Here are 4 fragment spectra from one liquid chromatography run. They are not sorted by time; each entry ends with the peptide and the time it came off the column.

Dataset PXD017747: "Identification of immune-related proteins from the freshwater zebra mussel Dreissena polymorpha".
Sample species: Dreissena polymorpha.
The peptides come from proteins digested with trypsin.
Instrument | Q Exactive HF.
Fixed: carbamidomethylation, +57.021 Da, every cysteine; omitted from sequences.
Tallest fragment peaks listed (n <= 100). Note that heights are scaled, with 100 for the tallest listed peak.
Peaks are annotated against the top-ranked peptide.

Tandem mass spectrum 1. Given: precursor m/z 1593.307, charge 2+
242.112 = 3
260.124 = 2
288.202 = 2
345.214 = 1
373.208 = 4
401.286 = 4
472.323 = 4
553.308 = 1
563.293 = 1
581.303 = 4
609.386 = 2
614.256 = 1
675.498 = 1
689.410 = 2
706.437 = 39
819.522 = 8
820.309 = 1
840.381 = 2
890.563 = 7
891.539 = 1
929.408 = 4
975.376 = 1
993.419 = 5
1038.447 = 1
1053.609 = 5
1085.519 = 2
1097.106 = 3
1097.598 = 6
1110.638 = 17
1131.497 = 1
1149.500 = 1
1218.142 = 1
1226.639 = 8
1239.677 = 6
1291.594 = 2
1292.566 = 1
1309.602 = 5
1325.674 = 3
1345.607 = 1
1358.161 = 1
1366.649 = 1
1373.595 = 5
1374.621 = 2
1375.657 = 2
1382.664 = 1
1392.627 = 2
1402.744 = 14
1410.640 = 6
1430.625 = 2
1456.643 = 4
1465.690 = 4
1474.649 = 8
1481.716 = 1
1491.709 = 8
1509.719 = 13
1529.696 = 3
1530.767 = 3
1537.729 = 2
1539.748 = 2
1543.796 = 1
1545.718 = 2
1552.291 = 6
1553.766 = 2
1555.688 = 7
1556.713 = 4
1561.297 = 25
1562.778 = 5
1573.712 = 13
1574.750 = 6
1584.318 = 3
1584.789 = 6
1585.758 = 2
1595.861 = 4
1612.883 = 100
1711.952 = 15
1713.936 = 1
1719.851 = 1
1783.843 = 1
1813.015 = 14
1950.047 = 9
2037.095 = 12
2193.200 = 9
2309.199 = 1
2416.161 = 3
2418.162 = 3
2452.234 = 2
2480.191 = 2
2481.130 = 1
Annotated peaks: 242.112 [b3-H2O+], 260.124 [b3+], 288.202 [y2+], 345.214 [a4+], 373.208 [b4+], 401.286 [y3+], 472.323 [y4+], 609.386 [y5+], 689.410 [y6-NH3+], 706.437 [y6+], 819.522 [y7+], 890.563 [y8+], 993.419 [b10+], 1053.609 [y9+], 1097.106 [y20++], 1110.638 [y10+], 1131.497 [b12-H2O+], 1149.500 [b12+], 1226.639 [y23++], 1239.677 [y11+], 1309.602 [b14-CH4SO+], 1345.607 [a14+], 1373.595 [b14+], 1402.744 [y12+], 1410.640 [b15-CH4SO+], 1456.643 [b15-H2O+], 1474.649 [b15+], 1509.719 [b16-CH4SO+], 1545.718 [a16+], 1555.688 [b16-H2O+], 1561.297 [precursor-CH4SO++], 1573.712 [b16+], 1584.318 [precursor-H2O++], 1584.789 [precursor-NH3++], 1595.861 [y14-NH3+], 1612.883 [y14+], 1711.952 [y15+], 1719.851 [b18-CH4SO+], 1783.843 [b18+], 1813.015 [y16+], 1950.047 [y17+], 2037.095 [y18+], 2193.200 [y20+], 2416.161 [b24-CH4SO+], 2452.234 [y23+], 2480.191 [b24+]
ID: TTGIVM(ox)DSGDGVSHTVPIYEGYALPHAILR 99%
Retention time: 70.4 min

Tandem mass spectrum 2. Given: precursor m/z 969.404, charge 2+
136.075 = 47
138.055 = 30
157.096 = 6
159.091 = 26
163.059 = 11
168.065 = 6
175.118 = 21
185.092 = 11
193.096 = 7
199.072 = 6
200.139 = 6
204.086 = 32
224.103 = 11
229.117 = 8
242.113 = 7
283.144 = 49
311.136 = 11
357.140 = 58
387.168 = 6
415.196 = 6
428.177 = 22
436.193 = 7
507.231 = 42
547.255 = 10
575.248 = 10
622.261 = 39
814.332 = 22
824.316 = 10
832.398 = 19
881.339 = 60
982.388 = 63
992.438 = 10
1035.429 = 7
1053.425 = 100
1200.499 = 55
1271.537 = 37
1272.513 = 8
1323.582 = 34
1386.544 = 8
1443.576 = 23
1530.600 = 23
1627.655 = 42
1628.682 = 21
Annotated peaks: 136.075 [imm. Y], 157.096 [PS-CO internal], 175.118 [y1+], 185.092 [PS internal], 224.103 [PSG-H2O internal], 242.113 [PSG internal], 283.144 [a2+], 311.136 [b2+], 357.140 [PSGD internal], 428.177 [PSGDA internal], 436.193 [y3+], 507.231 [y4+], 575.248 [PSGDAF internal], 622.261 [y5+], 814.332 [y16++], 824.316 [y7+], 881.339 [y8+], 982.388 [y9+], 1035.429 [y10-H2O+], 1053.425 [y10+], 1200.499 [y11+], 1271.537 [y12+], 1386.544 [y13+], 1443.576 [y14+], 1530.600 [y15+], 1627.655 [y16+]
ID: FYPSGDAFATGSDDATCR 99%
Retention time: 54.3 min

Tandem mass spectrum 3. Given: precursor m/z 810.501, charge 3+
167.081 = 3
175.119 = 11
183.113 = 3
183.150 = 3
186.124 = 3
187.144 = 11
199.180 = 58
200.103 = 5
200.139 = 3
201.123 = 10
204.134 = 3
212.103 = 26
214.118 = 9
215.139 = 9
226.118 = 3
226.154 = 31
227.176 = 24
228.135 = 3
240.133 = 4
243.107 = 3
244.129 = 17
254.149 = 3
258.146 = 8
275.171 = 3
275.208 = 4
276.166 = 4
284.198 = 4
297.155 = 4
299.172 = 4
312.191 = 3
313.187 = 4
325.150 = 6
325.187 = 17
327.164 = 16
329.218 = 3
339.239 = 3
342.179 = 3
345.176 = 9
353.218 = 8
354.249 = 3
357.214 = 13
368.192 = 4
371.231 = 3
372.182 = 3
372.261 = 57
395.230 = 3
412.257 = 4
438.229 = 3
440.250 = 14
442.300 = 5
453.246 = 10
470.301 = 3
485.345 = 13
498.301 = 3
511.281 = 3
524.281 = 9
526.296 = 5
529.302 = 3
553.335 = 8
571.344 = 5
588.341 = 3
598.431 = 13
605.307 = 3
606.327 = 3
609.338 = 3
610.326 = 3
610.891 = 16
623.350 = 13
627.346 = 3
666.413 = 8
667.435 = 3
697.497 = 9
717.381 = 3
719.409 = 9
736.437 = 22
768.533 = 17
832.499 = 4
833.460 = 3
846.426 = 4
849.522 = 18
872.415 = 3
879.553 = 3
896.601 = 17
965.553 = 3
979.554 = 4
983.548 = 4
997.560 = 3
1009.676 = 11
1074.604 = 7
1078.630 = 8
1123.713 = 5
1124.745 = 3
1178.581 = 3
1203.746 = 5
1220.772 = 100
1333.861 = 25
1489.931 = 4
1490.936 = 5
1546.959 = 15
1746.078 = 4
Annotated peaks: 183.113 [LS-H2O internal], 187.144 [TI-CO internal], 199.180 [a2+], 200.103 [AQ internal], 200.139 [NI-CO internal], 201.123 [LS internal], 212.103 [PN internal], 214.118 [GGV internal], 215.139 [TI internal], 226.118 [SGV-H2O internal], 226.154 [PK internal], 227.176 [b2+], 228.135 [NI internal], 240.133 [LSG-H2O internal], 243.107 [QGG internal], 244.129 [SGV internal], 258.146 [LSG internal], 275.208 [y2+], 284.198 [AVL internal], 299.172 [QAV internal], 313.187 [IAQ internal], 325.187 [LPN internal], 339.239 [LPK internal], 342.179 [QGGV internal], 345.176 [SGVT internal], 353.218 [b4-H2O+], 354.249 [y3-H2O+], 357.214 [LSGV internal], 371.231 [b4+], 372.261 [y3+], 412.257 [IQAV internal], 442.300 [a5+], 453.246 [PNIQ internal], 470.301 [b5+], 485.345 [y4+], 524.281 [PNIQA internal], 553.335 [b6-H2O+], 571.344 [b6+], 598.431 [y5+], 610.891 [y11++], 623.350 [PNIQAV internal], 666.413 [b7-H2O+], 667.435 [y12++], 697.497 [y6+], 768.533 [y7+], 879.553 [y8-NH3+], 896.601 [y8+], 979.554 [b11-H2O+], 997.560 [b11+], 1009.676 [y9+], 1078.630 [b12-H2O+], 1123.713 [y10+], 1203.746 [y11-NH3+], 1220.772 [y11+], 1333.861 [y12+], 1489.931 [y14+], 1490.936 [y14+ isotope], 1546.959 [y15+], 1746.078 [y17+]
ID: LLSGVTIAQGGVLPNIQAVLLPKK 99%
Retention time: 80.8 min

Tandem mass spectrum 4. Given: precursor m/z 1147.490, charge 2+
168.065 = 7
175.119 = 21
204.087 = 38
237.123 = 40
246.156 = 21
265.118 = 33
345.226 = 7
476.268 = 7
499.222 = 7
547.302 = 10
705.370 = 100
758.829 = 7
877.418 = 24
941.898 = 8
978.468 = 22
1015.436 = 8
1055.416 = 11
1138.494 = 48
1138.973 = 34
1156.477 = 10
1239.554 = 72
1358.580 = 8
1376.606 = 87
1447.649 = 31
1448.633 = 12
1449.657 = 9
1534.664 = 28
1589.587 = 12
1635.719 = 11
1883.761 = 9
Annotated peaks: 175.119 [y1+], 237.123 [a2+], 246.156 [y2+], 265.118 [b2+], 345.226 [y3+], 476.268 [y4+], 499.222 [b4+], 547.302 [y5+], 705.370 [y7+], 758.829 [y15-H2O++], 877.418 [y9+], 941.898 [y18++], 978.468 [y10+], 1015.436 [y19++], 1055.416 [b9+], 1138.494 [y11+], 1138.973 [precursor-NH3++], 1156.477 [b10+], 1239.554 [y12+], 1358.580 [y13-H2O+], 1376.606 [y13+], 1447.649 [y14+], 1534.664 [y15+], 1589.587 [b14+], 1635.719 [y16+]
ID: TYFSCTSAHTCTGDGTAMVAR 99%
Retention time: 40.8 min